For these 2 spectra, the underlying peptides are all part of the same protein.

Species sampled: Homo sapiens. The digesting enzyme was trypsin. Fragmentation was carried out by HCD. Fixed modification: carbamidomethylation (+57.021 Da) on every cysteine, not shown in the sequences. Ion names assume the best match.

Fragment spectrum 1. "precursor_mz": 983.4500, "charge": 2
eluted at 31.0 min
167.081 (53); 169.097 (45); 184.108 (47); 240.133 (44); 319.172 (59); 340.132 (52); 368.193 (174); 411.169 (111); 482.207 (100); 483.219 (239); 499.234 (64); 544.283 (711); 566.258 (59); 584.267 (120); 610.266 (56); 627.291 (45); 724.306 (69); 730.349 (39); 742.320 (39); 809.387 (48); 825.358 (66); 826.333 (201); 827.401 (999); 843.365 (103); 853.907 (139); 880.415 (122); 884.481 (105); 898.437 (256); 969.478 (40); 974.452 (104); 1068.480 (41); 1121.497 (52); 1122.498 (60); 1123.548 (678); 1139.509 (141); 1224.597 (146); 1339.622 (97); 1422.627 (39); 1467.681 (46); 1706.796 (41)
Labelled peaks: 169.097 internal-PA; 240.133 internal-PAA; 319.172 y3; 340.132 b3-NH3; 368.193 internal-PAAQ; 411.169 b4-NH3; 482.207 b5-NH3; 483.219 internal-PAAQD; 499.234 b5; 544.283 y6; 584.267 internal-PAAQDT; 610.266 b6-NH3; 627.291 b6; 724.306 b7-H2O; 730.349 y8; 742.320 b7; 809.387 y9-H2O; 825.358 b8-H2O; 826.333 b8-NH3; 827.401 y9; 843.365 b8; 853.907 y19^2+; 898.437 y10; 969.478 y11; 974.452 precursor-H2O^2+; 1068.480 b11; 1121.497 b12-H2O; 1122.498 b12-NH3; 1123.548 y13; 1139.509 b12; 1224.597 y14; 1339.622 y15; 1422.627 b15; 1467.681 y16; 1706.796 y19
Peptide call: QMPAAQDTPGAAPGQ(deam)PGAGSR
Match confidence: 90%
Next best: none found

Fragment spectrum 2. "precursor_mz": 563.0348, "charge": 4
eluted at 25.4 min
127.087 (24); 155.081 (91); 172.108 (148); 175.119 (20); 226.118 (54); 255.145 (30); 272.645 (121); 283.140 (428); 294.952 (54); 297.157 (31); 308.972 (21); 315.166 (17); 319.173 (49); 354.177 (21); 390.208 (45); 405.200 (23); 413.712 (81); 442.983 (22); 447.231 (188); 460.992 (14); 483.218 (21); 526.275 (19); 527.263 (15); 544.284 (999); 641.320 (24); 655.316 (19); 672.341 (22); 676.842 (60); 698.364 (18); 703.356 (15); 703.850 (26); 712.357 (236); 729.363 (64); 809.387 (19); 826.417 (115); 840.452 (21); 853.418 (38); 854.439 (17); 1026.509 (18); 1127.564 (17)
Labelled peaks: 127.087 internal-PG-CO; 155.081 internal-PG; 175.119 y1; 226.118 internal-QP; 272.645 y6^2+; 283.140 internal-PGQ; 297.157 internal-PGAA; 319.173 y3; 354.177 internal-APGQ; 390.208 y4; 405.200 y9-NH3^2+; 413.712 y9^2+; 447.231 y5; 483.218 internal-PAAQD; 526.275 y6-H2O; 544.284 y6; 641.320 b12^2+; 655.316 y7-NH3; 672.341 y7; 676.842 b13^2+; 703.356 b14-H2O^2+; 703.850 b14-NH3^2+; 712.357 b14^2+; 729.363 y8; 809.387 y9-NH3; 826.417 y9; 853.418 b17^2+; 1026.509 b9; 1127.564 b10
Peptide call: KRQMPAAQDTPGAAPGQPGAGSR
Match confidence: 99%
Next best: none found

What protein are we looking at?
Regulator of G-protein signaling 20 (RGS20, O76081).

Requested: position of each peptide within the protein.
KRQMPAAQDTPGAAPGQPGAGSR (181-203), QMPAAQDTPGAAPGQPGAGSR (183-203).

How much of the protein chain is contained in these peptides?
Residue count: 23 covered of 388 total (6%).